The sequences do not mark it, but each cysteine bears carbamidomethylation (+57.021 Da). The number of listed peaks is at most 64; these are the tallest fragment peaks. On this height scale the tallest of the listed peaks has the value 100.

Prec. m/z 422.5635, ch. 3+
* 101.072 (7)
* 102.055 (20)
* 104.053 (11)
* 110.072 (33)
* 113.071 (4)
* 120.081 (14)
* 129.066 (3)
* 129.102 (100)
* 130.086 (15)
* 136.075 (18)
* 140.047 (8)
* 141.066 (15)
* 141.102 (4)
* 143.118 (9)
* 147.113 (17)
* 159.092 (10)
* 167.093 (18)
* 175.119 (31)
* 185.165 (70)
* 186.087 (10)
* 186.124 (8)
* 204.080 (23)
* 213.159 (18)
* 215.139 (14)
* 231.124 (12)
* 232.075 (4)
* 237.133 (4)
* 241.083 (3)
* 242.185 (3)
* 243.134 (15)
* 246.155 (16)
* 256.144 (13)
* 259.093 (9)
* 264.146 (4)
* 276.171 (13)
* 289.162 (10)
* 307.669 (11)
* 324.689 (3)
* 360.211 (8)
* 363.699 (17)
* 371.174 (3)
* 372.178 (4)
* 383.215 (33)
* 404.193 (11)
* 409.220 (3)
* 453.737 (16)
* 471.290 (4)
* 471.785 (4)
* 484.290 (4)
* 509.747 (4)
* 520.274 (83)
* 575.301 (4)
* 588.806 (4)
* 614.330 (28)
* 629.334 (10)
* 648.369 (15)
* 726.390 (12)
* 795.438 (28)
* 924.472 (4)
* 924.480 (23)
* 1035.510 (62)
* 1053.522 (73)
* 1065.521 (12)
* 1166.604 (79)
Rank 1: VLEEFKHHAR
Confidence: confident
PTMs: none | Mass error: +0.8 ppm | Bonds covered: 9 of 9 | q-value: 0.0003 | Measured neutral mass: 1264.669 Da | Residues whose order the peaks leave open: none
Identified fragments: {"175.12": "y1", "246.16": "y2", "383.22": "y3", "520.27": "y4", "648.37": "y5", "324.69": "y5²⁺", "795.44": "y6", "924.48": "y7", "1053.52": "y8", "1166.60": "y9", "213.16": "b2", "453.74": "y7-H2O²⁺", "1035.51": "y8-H2O", "185.17": "a2", "215.14": "int(LE-CO)", "241.08": "int(EE-H2O)", "243.13": "int(LE)", "259.09": "int(EE)", "276.17": "int(FK)", "372.18": "int(LEE)", "102.06": "imm. E", "110.07": "imm. H", "120.08": "imm. F"}

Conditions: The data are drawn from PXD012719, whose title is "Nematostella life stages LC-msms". The sample material stems from Nematostella vectensis. Proteolytic enzyme: trypsin. Data were collected on Q Exactive. Peaks come from MaxQuant's processed lists, in which most multiply charged fragments are given as 1+.